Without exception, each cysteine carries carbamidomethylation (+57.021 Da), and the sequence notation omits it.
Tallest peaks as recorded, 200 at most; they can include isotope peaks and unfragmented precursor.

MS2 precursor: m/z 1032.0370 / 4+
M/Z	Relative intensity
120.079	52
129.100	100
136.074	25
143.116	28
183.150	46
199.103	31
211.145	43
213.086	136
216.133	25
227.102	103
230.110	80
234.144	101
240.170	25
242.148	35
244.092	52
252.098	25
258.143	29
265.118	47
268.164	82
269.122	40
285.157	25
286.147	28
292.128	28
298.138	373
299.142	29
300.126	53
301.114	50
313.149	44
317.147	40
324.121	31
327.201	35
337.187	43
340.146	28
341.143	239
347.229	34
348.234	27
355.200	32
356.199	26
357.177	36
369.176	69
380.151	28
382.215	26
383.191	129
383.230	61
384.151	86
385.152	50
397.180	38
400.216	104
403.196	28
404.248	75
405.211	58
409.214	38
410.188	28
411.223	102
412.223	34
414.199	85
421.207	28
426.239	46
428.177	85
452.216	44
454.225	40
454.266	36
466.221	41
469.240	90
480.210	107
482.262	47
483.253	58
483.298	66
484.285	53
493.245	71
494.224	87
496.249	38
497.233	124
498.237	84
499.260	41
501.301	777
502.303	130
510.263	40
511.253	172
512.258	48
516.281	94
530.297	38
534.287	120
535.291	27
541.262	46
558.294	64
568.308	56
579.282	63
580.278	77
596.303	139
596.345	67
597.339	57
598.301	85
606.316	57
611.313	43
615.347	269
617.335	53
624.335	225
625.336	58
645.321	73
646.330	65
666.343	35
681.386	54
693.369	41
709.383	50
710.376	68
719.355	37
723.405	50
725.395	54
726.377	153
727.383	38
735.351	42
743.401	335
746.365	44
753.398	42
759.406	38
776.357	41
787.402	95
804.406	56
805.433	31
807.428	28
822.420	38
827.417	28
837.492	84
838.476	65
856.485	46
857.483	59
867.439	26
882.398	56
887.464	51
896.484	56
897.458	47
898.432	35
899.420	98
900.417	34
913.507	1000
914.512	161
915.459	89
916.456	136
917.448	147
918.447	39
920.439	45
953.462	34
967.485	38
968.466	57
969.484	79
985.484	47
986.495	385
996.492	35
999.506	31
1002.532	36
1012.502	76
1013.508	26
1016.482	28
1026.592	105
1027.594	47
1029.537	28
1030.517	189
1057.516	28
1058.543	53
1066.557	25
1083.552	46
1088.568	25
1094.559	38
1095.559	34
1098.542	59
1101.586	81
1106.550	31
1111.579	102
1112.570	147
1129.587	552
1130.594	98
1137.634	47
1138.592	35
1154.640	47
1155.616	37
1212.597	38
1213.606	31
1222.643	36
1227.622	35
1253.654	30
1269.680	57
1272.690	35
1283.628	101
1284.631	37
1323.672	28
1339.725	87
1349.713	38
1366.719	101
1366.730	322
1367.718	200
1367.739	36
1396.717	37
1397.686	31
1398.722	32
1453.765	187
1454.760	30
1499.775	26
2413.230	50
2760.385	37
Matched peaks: 913.51 = y9, 501.30 = y5, 1129.59 = b10, 298.14 = int APE, 743.40 = y7, 1366.73 = y13, 615.35 = y6, 341.14 = int PDQ, 624.34 = int PIGDQL, 1453.77 = y14, 511.25 = int PIGDQ, 914.51 = y9 iso1, 726.38 = y7-NH3, 1112.57 = b10-NH3, 917.45 = b8, 596.30 = int PDGNIV, 213.09 = int PD, 502.30 = int YKLP, 383.19 = int LPDG, 497.23 = int PDGNI, 534.29 = b4, 1026.59 = y10, 227.10 = int PE, 411.22 = int PEAL, 1111.58 = b10-H2O, 234.14 = y2, 129.10 = y1-H2O, 1130.59 = b10 iso1, 899.42 = b8-H2O, 516.28 = b4-H2O, 1339.73 = b12, 384.15 = int PDGN, 414.20 = int IGDQ, 428.18 = int SPDQ, 498.24 = int PDGNI iso1, 268.16 = int PIG, 1101.59 = a10, 1012.50 = b9-H2O, 404.25 = y4, 645.32 = int PEALFS, 369.18 = int APEA, 483.30 = y5-H2O, 838.48 = y8-H2O, 558.29 = int PEALF, 625.34 = int PIGDQL iso1, 405.21 = int QLY, 597.34 = y6-H2O, 1269.68 = y12, 896.48 = y9-NH3, 725.40 = y7-H2O, 120.08 = immonium F, 244.09 = int DQ, 301.11 = int GDQ, 512.26 = int PIGDQ iso1, 1137.63 = y11-NH3, 1154.64 = y11, 1027.59 = y10 iso1, 265.12 = a2, 183.15 = int LP-CO, 856.49 = y8, 746.37 = b6, 211.15 = int LP, 269.12 = int NPG, 454.23 = int PDQL, 918.45 = b8 iso1, 397.18 = int QNPG, 1349.71 = y13-NH3, 727.38 = y7-NH3 iso1, 357.18 = int DQL, 454.27 = int KLPD, 1367.74 = y13 iso1, 327.20 = int NIV, 242.15 = y5-H2O++, 347.23 = y3, 900.42 = b8-H2O iso1, 412.22 = int PEAL iso1, 1106.55 = b20++, 1454.76 = y14 iso1, 299.14 = int APE iso1, 258.14 = int GLS, 421.21 = b3, 292.13 = int YQ, 403.20 = b3-H2O, 535.29 = b4 iso1, 1013.51 = b9-H2O iso1, 216.13 = y2-H2O, 285.16 = int GNI, 136.07 = immonium Y
Peptide: EYKLPDGNIVPIGDQLYQAPEALFSPDQLGIQNPGLSK
Chance of being right: 90%
Modifications: none | Chemical formula: C187H290N46O59 | Calculated mass: 4124.1106 Da | Precursor mass error: +2.0 ppm | Explained intensity: 62% | Bonds covered: 20 of 37 | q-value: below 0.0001 | Protein: Actin related protein T2 (ACTRT2, A0A8D0S6Y1) | Organism: Sus scrofa | Residues the ladder does not order: E1-K3, P5-D6, G7-N8, I9-V10, P11-I12, G13-P20, E21-F24, S37-K38

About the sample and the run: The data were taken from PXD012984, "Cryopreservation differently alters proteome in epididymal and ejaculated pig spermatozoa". Source species: Sus scrofa domesticus. Experimental condition: material: spermatozoa. Proteins were subjected to digestion with trypsin. Spectra were acquired on TripleTOF 5600.